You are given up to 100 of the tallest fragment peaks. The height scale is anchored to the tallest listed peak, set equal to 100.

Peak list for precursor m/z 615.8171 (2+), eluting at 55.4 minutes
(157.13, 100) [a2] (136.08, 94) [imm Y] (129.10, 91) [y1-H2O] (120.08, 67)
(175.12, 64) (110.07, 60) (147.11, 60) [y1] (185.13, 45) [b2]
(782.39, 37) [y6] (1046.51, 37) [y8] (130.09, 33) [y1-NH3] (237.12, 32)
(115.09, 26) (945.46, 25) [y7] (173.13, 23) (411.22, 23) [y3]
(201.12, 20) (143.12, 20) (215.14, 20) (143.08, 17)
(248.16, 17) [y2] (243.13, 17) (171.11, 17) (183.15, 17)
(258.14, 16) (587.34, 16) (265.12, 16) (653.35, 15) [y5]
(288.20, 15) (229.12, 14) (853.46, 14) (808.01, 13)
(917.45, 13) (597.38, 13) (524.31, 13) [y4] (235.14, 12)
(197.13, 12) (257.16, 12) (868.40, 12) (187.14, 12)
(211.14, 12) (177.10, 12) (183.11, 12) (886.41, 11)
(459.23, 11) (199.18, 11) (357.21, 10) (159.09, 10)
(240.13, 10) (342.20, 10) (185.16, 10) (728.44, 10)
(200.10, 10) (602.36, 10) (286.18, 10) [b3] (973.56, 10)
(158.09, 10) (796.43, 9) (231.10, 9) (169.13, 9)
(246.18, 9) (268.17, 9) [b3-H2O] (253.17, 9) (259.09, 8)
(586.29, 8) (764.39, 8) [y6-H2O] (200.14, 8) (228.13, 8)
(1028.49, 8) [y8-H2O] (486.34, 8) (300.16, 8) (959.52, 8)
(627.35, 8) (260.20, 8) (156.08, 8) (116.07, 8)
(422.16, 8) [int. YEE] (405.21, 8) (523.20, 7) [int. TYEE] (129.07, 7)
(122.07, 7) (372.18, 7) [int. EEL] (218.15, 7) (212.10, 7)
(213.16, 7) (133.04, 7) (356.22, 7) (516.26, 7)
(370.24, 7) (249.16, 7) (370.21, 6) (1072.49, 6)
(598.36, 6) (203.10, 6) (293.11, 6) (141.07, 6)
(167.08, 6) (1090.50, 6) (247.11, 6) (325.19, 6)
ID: ALTYEELYTK
Certainty: 99%
Other contenders: n/a
Formula: C57H87N11O19 | Precursor mass error: +1.4 ppm | Matched intensity: 39% | Backbone bonds with an ion: 8 of 9 | Measured neutral mass: 1229.620 Da | Residues whose order the peaks leave open: A1-L2

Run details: Digestion protease: trypsin. Mass spectrometer Orbitrap Exploris 480, fragmentation HCD.